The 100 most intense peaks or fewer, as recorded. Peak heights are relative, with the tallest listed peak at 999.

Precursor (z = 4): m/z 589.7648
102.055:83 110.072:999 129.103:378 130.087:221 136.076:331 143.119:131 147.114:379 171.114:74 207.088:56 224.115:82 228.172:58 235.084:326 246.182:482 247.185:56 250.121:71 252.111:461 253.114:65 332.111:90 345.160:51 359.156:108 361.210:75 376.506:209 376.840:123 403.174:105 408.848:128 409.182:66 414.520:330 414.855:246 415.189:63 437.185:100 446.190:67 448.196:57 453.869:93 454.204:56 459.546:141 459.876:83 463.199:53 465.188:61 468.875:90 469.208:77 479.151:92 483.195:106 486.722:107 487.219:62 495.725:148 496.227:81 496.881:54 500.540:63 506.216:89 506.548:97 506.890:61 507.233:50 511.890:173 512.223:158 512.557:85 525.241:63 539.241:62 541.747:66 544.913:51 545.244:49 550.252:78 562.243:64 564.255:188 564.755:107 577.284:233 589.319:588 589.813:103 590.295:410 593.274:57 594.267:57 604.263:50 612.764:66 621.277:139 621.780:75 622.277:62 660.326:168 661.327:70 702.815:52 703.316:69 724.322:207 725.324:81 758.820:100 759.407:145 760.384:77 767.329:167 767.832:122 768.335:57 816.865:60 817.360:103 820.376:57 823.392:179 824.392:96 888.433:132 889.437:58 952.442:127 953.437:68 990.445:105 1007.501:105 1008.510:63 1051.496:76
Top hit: NHGSSPHSSVHNYEVM(+15.99)SEDVK
Chance of being right: 99%
Modified residues: oxidation on M16
Molecular formula: C97H146N30O37S
Matched intensity: 73%
Bonds covered: 14 of 20
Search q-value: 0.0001
From protein: Probable alcohol acetyltransferase (IMO32, P53219)
Location: 112-132
Precursor neutral mass: 2355.030 Da
Fragment matches: 147.114 [y1], 246.182 [y2], 361.210 [y3], 577.284 [y5], 724.322 [y6], 823.392 [y7], 952.442 [y8], 820.376 [y14++], 252.111 [b2], 483.195 [b5], 359.156 [b7++], 446.190 [b9++], 990.445 [b10], 495.725 [b10++], 564.255 [b11++], 376.506 [b11+++], 621.277 [b12++], 414.520 [b12+++], 702.815 [b13++], 468.875 [b13+++], 767.329 [b14++], 511.890 [b14+++], 816.865 [b15++], 544.913 [b15+++], 129.103 [y1-H2O], 130.087 [y1-NH3], 228.172 [y2-H2O], 660.326 [y6-CH4SO], 888.433 [y8-CH4SO], 1051.496 [y9-CH4SO], 235.084 [b2-NH3], 465.188 [b5-H2O], 562.243 [b6-H2O], 437.185 [b9-H2O++], 486.722 [b10-H2O++], 612.764 [b12-NH3++], 758.820 [b14-NH3++], 224.115 [a2], 332.111 [int(SED)], 409.182 [int(SSPH)], 102.055 [imm. E], 110.072 [imm. H], 136.076 [imm. Y], 247.185 [y2 isotope], 253.114 [b2 isotope], 376.840 [b11+++ isotope], 414.855 [b12+++ isotope], 415.189 [b12+++ 2nd isotope], 469.208 [b13+++ isotope], 487.219 [b10-H2O++ isotope], 496.227 [b10++ isotope], 512.223 [b14+++ isotope], 512.557 [b14+++ 2nd isotope], 545.244 [b15+++ isotope], 564.755 [b11++ isotope], 621.780 [b12++ isotope], 622.277 [b12++ 2nd isotope], 661.327 [y6-CH4SO isotope], 703.316 [b13++ isotope], 725.324 [y6 isotope], 767.832 [b14++ isotope], 768.335 [b14++ 2nd isotope], 817.360 [b15++ isotope], 824.392 [y7 isotope], 889.437 [y8-CH4SO isotope], 953.437 [y8 isotope]

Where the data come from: The biological material was derived from Saccharomyces cerevisiae. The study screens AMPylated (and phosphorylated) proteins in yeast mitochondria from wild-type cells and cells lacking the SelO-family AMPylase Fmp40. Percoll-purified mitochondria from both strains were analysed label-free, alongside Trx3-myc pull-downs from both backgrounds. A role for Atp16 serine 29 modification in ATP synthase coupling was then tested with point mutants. Conditions of this sample: material: mitochondria; genotype: fmp40 deletion; method: Orbitrap Exploris 480, DDA positive mode. The proteins underwent trypsin digestion. Tandem mass spectra were obtained by HCD.